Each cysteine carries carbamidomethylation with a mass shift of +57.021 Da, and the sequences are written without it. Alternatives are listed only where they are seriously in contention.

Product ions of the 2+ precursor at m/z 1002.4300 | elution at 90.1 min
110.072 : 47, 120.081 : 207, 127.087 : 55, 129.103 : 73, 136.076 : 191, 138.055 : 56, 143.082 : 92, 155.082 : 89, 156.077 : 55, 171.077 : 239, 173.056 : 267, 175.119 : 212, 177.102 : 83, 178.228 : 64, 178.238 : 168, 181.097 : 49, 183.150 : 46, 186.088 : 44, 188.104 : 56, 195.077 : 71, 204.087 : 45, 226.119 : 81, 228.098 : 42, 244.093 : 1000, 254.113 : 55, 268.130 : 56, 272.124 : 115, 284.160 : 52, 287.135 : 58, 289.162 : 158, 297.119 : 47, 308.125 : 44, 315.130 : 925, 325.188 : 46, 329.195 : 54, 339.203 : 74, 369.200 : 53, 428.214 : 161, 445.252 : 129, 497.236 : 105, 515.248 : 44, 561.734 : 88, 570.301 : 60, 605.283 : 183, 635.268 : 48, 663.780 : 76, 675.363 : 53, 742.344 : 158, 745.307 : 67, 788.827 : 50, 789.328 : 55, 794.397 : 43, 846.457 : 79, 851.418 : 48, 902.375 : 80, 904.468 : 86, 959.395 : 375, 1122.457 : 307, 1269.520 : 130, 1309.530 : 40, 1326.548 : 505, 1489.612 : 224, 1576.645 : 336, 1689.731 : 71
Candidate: [Carbamyl]-EAALSYGFYGCHCGVGGR 0.90
PTMs: carbamylation on the N-terminus; Elemental formula: C85H122N26O27S2; Theoretical neutral mass: 2002.8414 Da; Cleavages seen: 15 of 17; Protein's organism: Homo sapiens; Observed mass: 2002.845 Da
Annotated peaks:
110.072 : 47 (imm. H), 120.081 : 207 (imm. F), 127.087 : 55 (unassigned), 129.103 : 73 (unassigned), 136.076 : 191 (imm. Y), 138.055 : 56 (unassigned), 143.082 : 92 (AA internal), 155.082 : 89 (unassigned), 156.077 : 55 (unassigned), 171.077 : 239 (unassigned), 173.056 : 267 (b1), 175.119 : 212 (y1), 177.102 : 83 (unassigned), 178.228 : 64 (unassigned), 178.238 : 168 (unassigned), 181.097 : 49 (unassigned), 183.150 : 46 (unassigned), 186.088 : 44 (unassigned), 188.104 : 56 (unassigned), 195.077 : 71 (unassigned), 204.087 : 45 (unassigned), 226.119 : 81 (unassigned), 228.098 : 42 (unassigned), 244.093 : 1000 (b2), 254.113 : 55 (unassigned), 268.130 : 56 (unassigned), 272.124 : 115 (unassigned), 284.160 : 52 (unassigned), 287.135 : 58 (a3), 289.162 : 158 (y3), 297.119 : 47 (b3-18), 308.125 : 44 (SYG internal), 315.130 : 925 (b3), 325.188 : 46 (unassigned), 329.195 : 54 (unassigned), 339.203 : 74 (unassigned), 369.200 : 53 (unassigned), 428.214 : 161 (b4), 445.252 : 129 (y5), 497.236 : 105 (b5-18), 515.248 : 44 (b5), 561.734 : 88 (y10(2+)), 570.301 : 60 (unassigned), 605.283 : 183 (y6), 635.268 : 48 (y11(2+)), 663.780 : 76 (y12(2+)), 675.363 : 53 (unassigned), 742.344 : 158 (y7), 745.307 : 67 (y13(2+)), 788.827 : 50 (y14(2+)), 789.328 : 55 (y14(2+) isotope), 794.397 : 43 (unassigned), 846.457 : 79 (unassigned), 851.418 : 48 (unassigned), 902.375 : 80 (y8), 904.468 : 86 (unassigned), 959.395 : 375 (y9), 1122.457 : 307 (y10), 1269.520 : 130 (y11), 1309.530 : 40 (y12-17), 1326.548 : 505 (y12), 1489.612 : 224 (y13), 1576.645 : 336 (y14), 1689.731 : 71 (y15)

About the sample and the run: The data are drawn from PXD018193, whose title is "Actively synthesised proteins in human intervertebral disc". Taxonomy: Homo sapiens. Experimental condition: material: annulus fibrosus; clinical group: adolescent idiopathic scoliosis (young, non-degenerated); treatment: ex vivo explant culture with heavy arginine and lysine in hypoxia (1% oxygen); time: 7 days; medium: arginine- and lysine-free alpha-MEM with 10% dialysed FBS, Arg6 and Lys4. Protease used: trypsin. Which instrument and fragmentation? Orbitrap Fusion Lumos and HCD.